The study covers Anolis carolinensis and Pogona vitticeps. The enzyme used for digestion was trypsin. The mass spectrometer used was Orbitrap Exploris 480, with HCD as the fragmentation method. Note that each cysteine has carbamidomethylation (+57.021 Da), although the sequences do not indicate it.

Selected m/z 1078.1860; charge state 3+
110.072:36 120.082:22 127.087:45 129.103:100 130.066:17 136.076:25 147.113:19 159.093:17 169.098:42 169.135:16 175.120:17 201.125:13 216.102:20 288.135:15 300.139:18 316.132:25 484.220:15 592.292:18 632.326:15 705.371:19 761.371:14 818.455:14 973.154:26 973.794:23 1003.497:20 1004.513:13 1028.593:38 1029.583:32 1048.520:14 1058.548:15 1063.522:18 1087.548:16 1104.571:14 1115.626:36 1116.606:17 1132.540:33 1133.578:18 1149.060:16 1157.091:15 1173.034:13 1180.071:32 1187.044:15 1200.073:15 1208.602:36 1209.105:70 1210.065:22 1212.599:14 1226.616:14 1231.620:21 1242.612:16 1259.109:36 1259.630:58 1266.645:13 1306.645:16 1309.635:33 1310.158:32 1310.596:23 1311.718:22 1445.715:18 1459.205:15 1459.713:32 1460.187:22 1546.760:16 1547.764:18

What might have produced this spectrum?
- WEPAMTTGPDDLSATLTDVVENKEYFFR (confident)

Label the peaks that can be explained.
120.082 [Imm-F] | 136.076 [Imm-Y] | 159.093 [Imm-W] | 175.120 [y1] | 288.135 [a2] | 300.139 [internal-PAM] | 316.132 [b2] | 484.220 [b4] | 632.326 [y4] | 761.371 [y5] | 1003.497 [y7] | 1132.540 [y8] | 1180.071 [y20^2+] | 1200.073 [y21-17^2+] | 1208.602 [y21^2+] | 1209.105 [y21^2+ iso1] | 1231.620 [y9] | 1259.109 [y22^2+] | 1309.635 [y23^2+] | 1445.715 [y11] | 1459.205 [y26^2+] | 1459.713 [y26^2+ iso1] | 1546.760 [y12] | 1547.764 [y12 iso1]

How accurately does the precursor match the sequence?
That is an error of +9.0 ppm, since the calculated m/z is 1078.1763.

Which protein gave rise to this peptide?
Titin (TTN, A0ABM5EUM0, Pogona vitticeps), residues 15309 to 15336.